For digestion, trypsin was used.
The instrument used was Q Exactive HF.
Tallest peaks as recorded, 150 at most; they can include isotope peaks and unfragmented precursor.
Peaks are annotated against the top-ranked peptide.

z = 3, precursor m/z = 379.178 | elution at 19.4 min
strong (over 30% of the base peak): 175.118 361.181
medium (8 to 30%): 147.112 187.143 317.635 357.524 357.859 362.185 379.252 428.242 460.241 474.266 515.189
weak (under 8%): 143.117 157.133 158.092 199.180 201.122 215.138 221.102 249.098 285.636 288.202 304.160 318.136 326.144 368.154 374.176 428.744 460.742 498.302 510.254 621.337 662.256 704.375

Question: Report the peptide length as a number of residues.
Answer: Its length is 9 residues.

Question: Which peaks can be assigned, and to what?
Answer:
175.118: y_1
304.160: y_2
361.181: y_3
474.266: y_4
621.337: y_5
368.154: b_3
515.189: b_4
662.256: b_5
158.092: y_1-NH3
362.185: y_3 M+1

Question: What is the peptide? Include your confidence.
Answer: TEHM(+15.99)FLGER [0.99]

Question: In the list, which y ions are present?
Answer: y1, y2, y3, y4 and y5.

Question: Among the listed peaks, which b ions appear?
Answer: b3, b4 and b5.

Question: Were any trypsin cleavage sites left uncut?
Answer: It has none.

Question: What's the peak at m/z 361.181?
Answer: The ion y_3 gives the peak at m/z 361.181; it corresponds to the last 3 residues (GER), charge 1+.